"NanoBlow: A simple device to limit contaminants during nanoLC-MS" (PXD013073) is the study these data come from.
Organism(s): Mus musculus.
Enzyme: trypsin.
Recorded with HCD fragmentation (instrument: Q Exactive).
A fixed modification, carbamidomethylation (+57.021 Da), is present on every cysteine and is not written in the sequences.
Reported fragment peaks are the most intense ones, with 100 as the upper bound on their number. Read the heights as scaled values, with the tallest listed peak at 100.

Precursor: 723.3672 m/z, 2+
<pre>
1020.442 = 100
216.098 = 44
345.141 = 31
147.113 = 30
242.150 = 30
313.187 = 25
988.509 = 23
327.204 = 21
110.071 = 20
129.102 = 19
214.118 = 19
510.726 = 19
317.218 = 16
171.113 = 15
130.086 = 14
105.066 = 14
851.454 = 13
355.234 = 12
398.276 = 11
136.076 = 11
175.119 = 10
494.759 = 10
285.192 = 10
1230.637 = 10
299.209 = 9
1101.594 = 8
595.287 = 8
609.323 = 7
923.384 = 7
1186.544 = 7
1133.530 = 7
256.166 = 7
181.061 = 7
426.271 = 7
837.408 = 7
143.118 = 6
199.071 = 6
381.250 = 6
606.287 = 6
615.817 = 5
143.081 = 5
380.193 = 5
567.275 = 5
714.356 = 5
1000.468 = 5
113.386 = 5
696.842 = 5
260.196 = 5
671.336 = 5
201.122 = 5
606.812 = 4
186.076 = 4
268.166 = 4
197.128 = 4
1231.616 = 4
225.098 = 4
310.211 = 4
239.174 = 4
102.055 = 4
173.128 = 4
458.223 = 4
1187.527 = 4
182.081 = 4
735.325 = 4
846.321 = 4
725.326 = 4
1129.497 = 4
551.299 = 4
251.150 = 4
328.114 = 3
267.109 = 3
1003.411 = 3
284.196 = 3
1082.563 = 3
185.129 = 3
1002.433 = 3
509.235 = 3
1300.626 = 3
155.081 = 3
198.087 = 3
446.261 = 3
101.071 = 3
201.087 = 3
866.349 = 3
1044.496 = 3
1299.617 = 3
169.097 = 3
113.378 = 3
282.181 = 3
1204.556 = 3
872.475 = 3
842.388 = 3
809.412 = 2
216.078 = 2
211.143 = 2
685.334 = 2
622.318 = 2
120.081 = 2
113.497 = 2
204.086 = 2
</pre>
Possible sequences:
1) SQELHELYEGLK (prob. 99%)
PTMs: none
Chemical formula: C64H100N16O22
Share of listed intensity explained: 43%
Bonds covered: 9 of 11
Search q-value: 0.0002
Measured neutral mass: 1444.720 Da
Residues the ladder does not order: S1-Q2, E6-L7
Labelled peaks: imm Q (101.07) | imm E (102.06) | imm H (110.07) | y1-H2O (129.10) | y1-NH3 (130.09) | imm Y (136.08) | y1 (147.11) | b2-H2O (198.09) | b2-NH3 (199.07) | b2 (216.10) | y2 (260.20) | y3-H2O (299.21) | y3 (317.22) | b3-NH3 (328.11) | b3 (345.14) | ELH internal (380.19) | y4 (446.26) | b4 (458.22) | y8^2 (494.76) | ELHE internal (509.24) | y9^2 (551.30) | b5 (595.29) | y10-H2O^2 (606.81) | y5 (609.32) | y10^2 (615.82) | y11-NH3^2 (671.34) | precursor-H2O^2 (714.36) | a7 (809.41) | b7 (837.41) | y7 (851.45) | y8 (988.51) | b8 (1000.47) | y9 (1101.59) | b10 (1186.54) | y10 (1230.64) | b11 (1299.62) | b11 13C (1300.63)